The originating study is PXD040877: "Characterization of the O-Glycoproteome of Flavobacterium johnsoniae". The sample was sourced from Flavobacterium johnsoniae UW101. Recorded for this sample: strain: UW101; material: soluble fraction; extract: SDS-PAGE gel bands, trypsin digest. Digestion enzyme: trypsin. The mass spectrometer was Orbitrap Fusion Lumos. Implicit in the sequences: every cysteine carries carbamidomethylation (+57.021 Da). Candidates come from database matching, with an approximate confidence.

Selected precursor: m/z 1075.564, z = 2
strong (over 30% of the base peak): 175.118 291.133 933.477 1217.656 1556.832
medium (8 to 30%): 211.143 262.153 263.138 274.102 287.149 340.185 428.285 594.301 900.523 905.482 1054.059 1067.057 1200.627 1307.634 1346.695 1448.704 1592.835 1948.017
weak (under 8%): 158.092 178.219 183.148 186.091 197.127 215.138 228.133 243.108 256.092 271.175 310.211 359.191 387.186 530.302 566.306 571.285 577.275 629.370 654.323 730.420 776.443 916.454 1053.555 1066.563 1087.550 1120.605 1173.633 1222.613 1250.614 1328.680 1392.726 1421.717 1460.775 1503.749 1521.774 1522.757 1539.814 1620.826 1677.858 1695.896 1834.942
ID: FE[Methyl]FRPLEPGYGLTVGNALR
Confidence in the match: good
Alternative assignments: none close
Modified residues: methylation on E2
Calculated mass: 2149.1320 Da
Bonds covered: 13 of 18
Protein match: DNA-directed RNA polymerase subunit alpha (rpoA, A5FN15)
Organism: Flavobacterium johnsoniae
Measured neutral mass: 2149.113 Da
Order taken from the database: F1-E2, F3-R4, P5-L6, N16-L18
Identified fragments:
175.118,y1
530.302,y5
629.370,y6
730.420,y7
900.523,y9
1120.605,y11
1217.656,y12
1346.695,y13
1556.832,y15
291.133,b2
594.301,b4
933.477,b7
1087.550,b9
1250.614,b10
1307.634,b11
654.323,b11++
1521.774,b13
1620.826,b14
1677.858,b15
158.092,y1-NH3
271.175,y2-NH3
1200.627,y12-NH3
1328.680,y13-H2O
1539.814,y15-NH3
1695.896,y16-NH3
577.275,b4-NH3
916.454,b7-NH3
1503.749,b13-H2O
263.138,a2
566.306,a4
905.482,a7
1222.613,a10
1592.835,a14
1066.563,precursor-H2O++
1067.057,precursor-NH3++
183.148,internal PL-CO
197.127,internal LT-H2O
211.143,internal PL
215.138,internal LT
243.108,internal GNA
340.185,internal PLE